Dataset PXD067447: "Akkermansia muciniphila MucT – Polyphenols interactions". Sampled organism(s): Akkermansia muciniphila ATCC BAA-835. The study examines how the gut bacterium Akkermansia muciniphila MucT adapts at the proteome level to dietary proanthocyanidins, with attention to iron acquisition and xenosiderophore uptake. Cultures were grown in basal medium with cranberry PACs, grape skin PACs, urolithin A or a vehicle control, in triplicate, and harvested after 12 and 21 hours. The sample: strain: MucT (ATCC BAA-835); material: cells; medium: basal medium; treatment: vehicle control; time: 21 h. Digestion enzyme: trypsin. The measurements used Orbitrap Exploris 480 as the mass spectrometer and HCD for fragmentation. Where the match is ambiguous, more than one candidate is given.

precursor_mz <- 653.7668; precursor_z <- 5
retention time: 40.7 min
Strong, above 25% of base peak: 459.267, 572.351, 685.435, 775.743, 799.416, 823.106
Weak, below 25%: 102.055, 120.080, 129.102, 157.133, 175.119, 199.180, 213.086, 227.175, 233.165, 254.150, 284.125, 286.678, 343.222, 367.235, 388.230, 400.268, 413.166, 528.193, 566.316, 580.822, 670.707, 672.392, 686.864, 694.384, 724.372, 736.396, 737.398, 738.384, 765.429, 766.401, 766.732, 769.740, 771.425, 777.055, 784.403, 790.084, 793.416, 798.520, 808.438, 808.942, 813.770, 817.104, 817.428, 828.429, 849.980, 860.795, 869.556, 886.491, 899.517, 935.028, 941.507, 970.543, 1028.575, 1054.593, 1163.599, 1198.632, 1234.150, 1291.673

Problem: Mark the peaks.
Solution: 175.119 y1 +R, 388.230 y3 +NV, 459.267 y4 +A, 572.351 y5 +L, 286.678 y5++, 685.435 y6 +L, 343.222 y6++, 798.520 y7 +L, 869.556 y8 +A, 580.822 b10++, 686.864 b12++ +PD, 736.396 b13++ +V, 849.980 b15++ +KV, 899.517 b16++ +V, 670.707 b18+++ +PD, 694.384 b19+++ +A, 737.398 b20+++ +E, 775.743 b21+++ +D, 1198.632 b22++ +A, 799.416 b22+++, 1234.150 b23++ +A, 823.106 b23+++, 860.795 b24+++ +L, 233.165 a2, 199.180 internal-LL-CO, 213.086 internal-PD, 227.175 internal-LL, 284.125 internal-PDA, 413.166 internal-PDAE, 528.193 internal-PDAED, 102.055 imm. E, 120.080 imm. F

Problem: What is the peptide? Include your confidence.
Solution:
- LFDSKNLSRVPDVKVVPDAEDAALLLANVR (0.99)

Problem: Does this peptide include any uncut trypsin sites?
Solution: 3 left uncut: after K5, R9 and K14.

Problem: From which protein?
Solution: Uncharacterized protein (Amuc_0126, B2ULS6), residues 360 to 389.